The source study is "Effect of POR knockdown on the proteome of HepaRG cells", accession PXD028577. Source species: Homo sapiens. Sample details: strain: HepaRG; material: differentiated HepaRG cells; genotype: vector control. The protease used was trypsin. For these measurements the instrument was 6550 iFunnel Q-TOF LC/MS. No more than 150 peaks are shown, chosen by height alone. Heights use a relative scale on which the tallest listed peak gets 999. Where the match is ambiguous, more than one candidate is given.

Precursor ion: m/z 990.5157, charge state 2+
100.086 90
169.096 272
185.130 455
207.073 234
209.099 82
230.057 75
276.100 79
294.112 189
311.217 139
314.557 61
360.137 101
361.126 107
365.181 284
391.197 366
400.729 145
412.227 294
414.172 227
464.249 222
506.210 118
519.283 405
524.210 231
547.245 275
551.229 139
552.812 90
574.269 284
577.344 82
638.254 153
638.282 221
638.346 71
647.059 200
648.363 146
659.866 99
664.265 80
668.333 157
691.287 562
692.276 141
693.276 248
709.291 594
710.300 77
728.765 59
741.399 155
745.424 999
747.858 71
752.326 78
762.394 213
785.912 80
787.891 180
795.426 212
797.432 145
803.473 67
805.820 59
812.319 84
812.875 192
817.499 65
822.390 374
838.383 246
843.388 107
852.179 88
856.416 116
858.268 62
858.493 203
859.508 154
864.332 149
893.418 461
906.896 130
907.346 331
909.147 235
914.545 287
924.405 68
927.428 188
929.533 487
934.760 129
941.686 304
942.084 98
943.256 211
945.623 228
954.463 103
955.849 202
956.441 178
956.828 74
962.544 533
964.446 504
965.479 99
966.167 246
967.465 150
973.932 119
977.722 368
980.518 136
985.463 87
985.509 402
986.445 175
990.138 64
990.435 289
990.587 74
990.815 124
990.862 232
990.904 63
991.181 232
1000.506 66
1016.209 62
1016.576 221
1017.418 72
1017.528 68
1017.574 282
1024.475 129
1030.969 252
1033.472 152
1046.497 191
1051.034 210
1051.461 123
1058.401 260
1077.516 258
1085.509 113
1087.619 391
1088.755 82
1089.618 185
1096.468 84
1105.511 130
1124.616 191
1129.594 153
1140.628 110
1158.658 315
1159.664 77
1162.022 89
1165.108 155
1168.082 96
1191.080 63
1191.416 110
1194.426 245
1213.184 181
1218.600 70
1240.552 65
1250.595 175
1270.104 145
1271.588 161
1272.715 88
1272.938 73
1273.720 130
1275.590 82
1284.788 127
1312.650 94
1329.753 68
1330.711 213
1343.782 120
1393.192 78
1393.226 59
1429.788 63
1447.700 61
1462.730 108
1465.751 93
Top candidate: (carb)-YAIC(cam)SALAASALPALVMSK
How sure: 0.90
Modifications: carbamylation on the N-terminus and carbamidomethylation on C4
Elemental formula: C87H146N22O26S2
Share of listed intensity explained: 29%
Protein match: Large ribosomal subunit protein uL4 (RPL4, P36578)
Position in protein: 122-140
Taxon: Homo sapiens
Precursor neutral mass: 1979.017 Da
Stretches of unproven order: A2-I3, M17-K19
Peaks accounted for:
y7 745.424
b6 709.291
b6-H2O 691.287
b9 964.446
y9 929.533
b8 893.418
y11 1087.619
b7 822.390
b3 391.197
y12 1158.658
y3 365.181
y10 isotope 1017.574
b1 207.073
y4 464.249
y10 1016.576
y16 2+ 795.426
y8 858.493
b5 638.254
b10-H2O 1033.472
y6 648.363
b4 551.229
y12-H2O 1140.628
y5 577.344
y12 isotope 1159.664
b6 isotope 710.300
y15 1429.788